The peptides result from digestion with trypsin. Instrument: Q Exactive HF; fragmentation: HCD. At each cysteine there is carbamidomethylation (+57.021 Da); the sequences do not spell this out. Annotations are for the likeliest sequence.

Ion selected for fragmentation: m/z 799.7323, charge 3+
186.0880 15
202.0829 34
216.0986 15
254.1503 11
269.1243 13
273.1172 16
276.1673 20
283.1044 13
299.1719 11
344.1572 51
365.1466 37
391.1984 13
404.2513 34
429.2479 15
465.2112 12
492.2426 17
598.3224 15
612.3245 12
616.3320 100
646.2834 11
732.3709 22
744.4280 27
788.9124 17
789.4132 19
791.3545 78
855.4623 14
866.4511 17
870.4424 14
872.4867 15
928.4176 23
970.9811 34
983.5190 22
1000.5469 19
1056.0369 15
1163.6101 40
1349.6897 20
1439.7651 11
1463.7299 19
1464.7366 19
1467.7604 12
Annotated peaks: 404.25 = y4, 616.33 = y6 +PD, 744.43 = y7 +K, 872.49 = y8 +Q, 1000.55 = y9 +Q, 1163.61 = y10 +Y, 1349.69 = y11 +W, 1463.73 = y12 +N, 732.37 = y12^2, 788.91 = y13^2 +L, 870.44 = y14^2 +Y, 970.98 = y16^2 +SN, 1056.04 = y18^2 +GI, 344.16 = b4, 598.32 = y6-H2O, 855.46 = y8-NH3, 983.52 = y9-NH3, 269.12 = b3-H2O, 186.09 = internal QG, 202.08 = internal SN, 216.10 = internal SQ, 299.17 = internal QGI, 365.15 = internal SNY, 391.20 = internal NYL, 789.41 = y13^2+i, 1464.74 = y12+i
Likeliest peptide: ASQGISNYLNWYQQKPDGTVK (confidence 99%)
Modified residues: none
Error: -0.4 ppm
Backbone bonds with an ion: 13 of 20
Observed mass: 2396.175 Da